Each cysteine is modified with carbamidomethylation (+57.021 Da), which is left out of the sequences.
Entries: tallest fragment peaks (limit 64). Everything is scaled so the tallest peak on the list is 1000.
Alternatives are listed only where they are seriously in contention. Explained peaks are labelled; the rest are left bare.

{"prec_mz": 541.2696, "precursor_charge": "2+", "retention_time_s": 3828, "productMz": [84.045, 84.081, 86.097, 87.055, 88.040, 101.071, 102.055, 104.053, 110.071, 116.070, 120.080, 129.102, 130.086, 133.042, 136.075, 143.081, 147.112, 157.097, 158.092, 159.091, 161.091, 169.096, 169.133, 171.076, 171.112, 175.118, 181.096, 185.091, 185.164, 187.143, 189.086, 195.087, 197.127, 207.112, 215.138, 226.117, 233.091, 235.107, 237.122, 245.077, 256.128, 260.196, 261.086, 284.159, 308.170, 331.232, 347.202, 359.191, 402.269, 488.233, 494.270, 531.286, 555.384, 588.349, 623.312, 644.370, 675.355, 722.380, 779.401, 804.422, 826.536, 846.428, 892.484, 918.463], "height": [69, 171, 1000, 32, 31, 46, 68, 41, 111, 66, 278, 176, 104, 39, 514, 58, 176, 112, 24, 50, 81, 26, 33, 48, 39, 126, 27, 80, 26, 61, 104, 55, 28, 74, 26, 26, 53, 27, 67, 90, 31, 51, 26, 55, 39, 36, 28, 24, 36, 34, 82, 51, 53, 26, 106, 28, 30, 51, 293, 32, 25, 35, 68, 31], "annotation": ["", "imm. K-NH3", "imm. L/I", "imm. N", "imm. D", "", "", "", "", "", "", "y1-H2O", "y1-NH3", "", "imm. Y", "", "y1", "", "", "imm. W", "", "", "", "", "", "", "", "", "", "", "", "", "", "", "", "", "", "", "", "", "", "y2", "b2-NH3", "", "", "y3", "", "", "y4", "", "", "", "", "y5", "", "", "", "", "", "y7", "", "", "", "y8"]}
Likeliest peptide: YNDTWAAIK - 99%
Modified residues: none; Formula: C50H72N12O15; Matched intensity: 45%; Bonds covered: 7 of 8; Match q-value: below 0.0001; Source protein: non-specific serine/threonine protein kinase (zmp:0000000881, A0A671Y3S1); Location: 21-29; Taxon: Sparus aurata; Observed mass: 1080.525 Da; Residues whose order the peaks leave open: D3-T4

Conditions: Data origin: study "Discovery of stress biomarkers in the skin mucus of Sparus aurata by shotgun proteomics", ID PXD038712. This sample is of Sparus aurata origin. Recorded for this sample: material: skin mucus; treatment: hypoxia. Protein cleavage by trypsin. The experiment used Q Exactive as its mass spectrometer.